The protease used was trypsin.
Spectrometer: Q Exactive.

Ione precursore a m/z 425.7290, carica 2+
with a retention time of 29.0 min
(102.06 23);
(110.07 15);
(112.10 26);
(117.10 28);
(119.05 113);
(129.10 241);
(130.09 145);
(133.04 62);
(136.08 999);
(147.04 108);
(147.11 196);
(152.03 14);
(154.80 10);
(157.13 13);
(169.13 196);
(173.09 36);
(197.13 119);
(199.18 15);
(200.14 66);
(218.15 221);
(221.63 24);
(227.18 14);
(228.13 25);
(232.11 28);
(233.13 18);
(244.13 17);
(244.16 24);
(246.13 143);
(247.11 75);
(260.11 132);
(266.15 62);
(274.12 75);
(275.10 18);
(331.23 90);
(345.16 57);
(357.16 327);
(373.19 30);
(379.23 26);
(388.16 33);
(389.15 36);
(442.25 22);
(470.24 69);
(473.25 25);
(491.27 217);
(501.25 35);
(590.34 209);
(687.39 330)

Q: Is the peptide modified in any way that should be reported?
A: Yes, the peptide bears carbamidomethylation on C4.

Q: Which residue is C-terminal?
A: Lysine, written K.

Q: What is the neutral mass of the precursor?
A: Taking the proton mass 1.00728 off the m/z and then multiplying by 2 gives 849.443 Da.

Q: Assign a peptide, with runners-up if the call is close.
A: YPVC[Carbamidomethyl]IAK 99%

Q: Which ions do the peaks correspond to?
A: 147.11 = y1; 218.15 = y2; 331.23 = y3; 491.27 = y4; 590.34 = y5; 687.39 = y6; 129.10 = y1-H2O; 130.09 = y1-NH3; 200.14 = y2-H2O; 473.25 = y4-H2O; 233.13 = a2; 169.13 = int PV-CO; 197.13 = int PV; 232.11 = int VC[Carbamidomethyl]-CO; 246.13 = int C[Carbamidomethyl]I-CO; 260.11 = int VC[Carbamidomethyl]; 274.12 = int C[Carbamidomethyl]I; 345.16 = int C[Carbamidomethyl]IA; 357.16 = int PVC[Carbamidomethyl]; 373.19 = int VC[Carbamidomethyl]I; 470.24 = int PVC[Carbamidomethyl]I; 133.04 = imm C(cam); 136.08 = imm Y

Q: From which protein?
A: Formate--tetrahydrofolate ligase (fhs, A0AA87TF99, Treponema medium), residues 481 to 487 (not unique: other genes encoding it, 1).

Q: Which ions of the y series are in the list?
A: y1, y2, y3, y4, y5 and y6.

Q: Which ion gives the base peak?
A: The peak at m/z 136.08 belongs to imm Y, i.e. the immonium ion of tyrosine.